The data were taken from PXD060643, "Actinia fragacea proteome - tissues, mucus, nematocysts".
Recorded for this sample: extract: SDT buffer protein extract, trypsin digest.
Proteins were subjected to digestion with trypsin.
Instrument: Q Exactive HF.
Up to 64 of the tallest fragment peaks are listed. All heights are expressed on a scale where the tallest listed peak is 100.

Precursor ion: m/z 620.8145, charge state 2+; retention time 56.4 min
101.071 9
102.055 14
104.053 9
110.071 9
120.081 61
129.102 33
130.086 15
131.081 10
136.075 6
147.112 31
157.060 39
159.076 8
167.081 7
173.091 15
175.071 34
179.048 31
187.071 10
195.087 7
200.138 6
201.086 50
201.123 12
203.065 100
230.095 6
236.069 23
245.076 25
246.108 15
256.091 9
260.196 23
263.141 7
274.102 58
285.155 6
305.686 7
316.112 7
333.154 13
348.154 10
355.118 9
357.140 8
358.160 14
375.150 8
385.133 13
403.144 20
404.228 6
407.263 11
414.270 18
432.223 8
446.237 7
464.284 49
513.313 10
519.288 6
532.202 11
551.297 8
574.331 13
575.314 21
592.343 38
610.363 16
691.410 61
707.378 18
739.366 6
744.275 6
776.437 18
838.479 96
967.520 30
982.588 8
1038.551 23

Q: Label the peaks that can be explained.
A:
y1: 147.11
y2: 260.20
y3: 407.26
y4: 464.28
y5: 592.34
y6: 691.41
y7: 838.48
y8: 967.52
y9: 1038.55
b2: 203.07
b3: 274.10
b4: 403.14
y1-H2O: 129.10
y1-NH3: 130.09
y5-NH3: 575.31
b3-H2O: 256.09
b4-H2O: 385.13
b5-H2O: 532.20
a2: 175.07
a3: 246.11
a4: 375.15
internal DA-CO: 159.08
internal AE-CO: 173.09
internal DA: 187.07
internal AE: 201.09
internal VQG: 285.16
internal DAE: 316.11
internal QGF: 333.15
internal AEF: 348.15
internal FVQG: 432.22
internal QGFL: 446.24
immonium Q: 101.07
immonium E: 102.06
immonium F: 120.08

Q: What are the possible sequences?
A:
1. SDAEFVQGFLK | 99%

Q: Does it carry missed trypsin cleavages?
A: No, none.

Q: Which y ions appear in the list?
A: y1, y2, y3, y4, y5, y6, y7, y8 and y9.

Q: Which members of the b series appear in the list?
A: b2, b3 and b4.